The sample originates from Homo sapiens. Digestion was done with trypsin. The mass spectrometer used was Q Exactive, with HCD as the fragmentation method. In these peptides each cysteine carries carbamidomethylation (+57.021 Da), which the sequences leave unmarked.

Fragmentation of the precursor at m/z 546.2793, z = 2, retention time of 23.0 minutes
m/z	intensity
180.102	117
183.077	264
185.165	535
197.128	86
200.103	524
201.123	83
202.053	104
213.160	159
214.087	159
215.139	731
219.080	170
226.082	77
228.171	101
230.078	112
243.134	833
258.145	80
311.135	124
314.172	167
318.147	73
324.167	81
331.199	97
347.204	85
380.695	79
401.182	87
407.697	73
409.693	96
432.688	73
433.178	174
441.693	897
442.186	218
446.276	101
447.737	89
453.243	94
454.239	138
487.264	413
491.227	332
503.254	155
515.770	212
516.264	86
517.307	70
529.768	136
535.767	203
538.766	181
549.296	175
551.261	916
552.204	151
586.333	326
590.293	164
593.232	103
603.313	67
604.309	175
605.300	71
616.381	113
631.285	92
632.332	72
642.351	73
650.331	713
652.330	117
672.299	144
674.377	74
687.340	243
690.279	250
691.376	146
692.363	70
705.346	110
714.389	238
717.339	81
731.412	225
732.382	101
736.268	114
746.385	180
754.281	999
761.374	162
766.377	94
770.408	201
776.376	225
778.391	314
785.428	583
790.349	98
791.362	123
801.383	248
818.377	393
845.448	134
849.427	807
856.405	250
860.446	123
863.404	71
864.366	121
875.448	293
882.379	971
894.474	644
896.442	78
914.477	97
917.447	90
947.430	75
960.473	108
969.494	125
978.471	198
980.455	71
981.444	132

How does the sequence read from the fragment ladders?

The uncharged mass of the precursor at m/z 546.2793 (2+) is 1090.544 Da.

y series | from C-terminus | start H2O + H+ (19.018):
y(n) 347.204: +328.186 = an unresolved gap
y(n) 551.261: +204.057 = a gap consistent with G + M(+15.99)
y(n) 650.331: +99.070 = V
y(n) 778.391: +128.060 = Q
y(n) 849.427: +71.036 = A
y(n) 978.471: +129.044 = E
Difference between MH+ and the last y ion: 113.08 = L/I

b ladder, starting at 1.007 for a proton, read from the N-terminus:
b2 243.134: +242.127 = a gap consistent with E + L/I, or K + N
b3 314.172: +71.038 = A
b(n) 917.447: +603.275 = an unresolved gap
The gap from the last b ion to the whole peptide (MH+, less water) is 156.09, which corresponds to R

Joining the ladders at b 917.447 and y 347.204: 172.09 = a gap consistent with A + T

The steps fix LEAQV{204.057}{172.09}R, where a mass stands for residues that they leave open. L is written for L/I.

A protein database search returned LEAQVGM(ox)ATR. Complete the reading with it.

The gap of 204.057 is GM(ox), calculated 204.057.
The gap of 172.09 is AT, calculated 172.085.
Whole peptide: calculated 1090.544 Da, measured 1090.544.

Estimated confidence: 99%
Annotated peaks:
- y3, 347.204
- y5, 551.261
- y6, 650.331
- y7, 778.391
- y8, 849.427
- y9, 978.471
- b2, 243.134
- b3, 314.172
- b9, 917.447
- y5-CH4SO, 487.264
- y6-CH4SO, 586.333
- y7-CH4SO, 714.389
- y7-H2O^2, 380.695
- y8-CH4SO, 785.428
- y9-CH4SO, 914.477
- a2, 215.139
Probable second peptide in the scan: QDVDNASLAR (2+, m/z 544.77): y4 446.276, y5 517.307, y7 746.385, y8 845.448, y9 960.473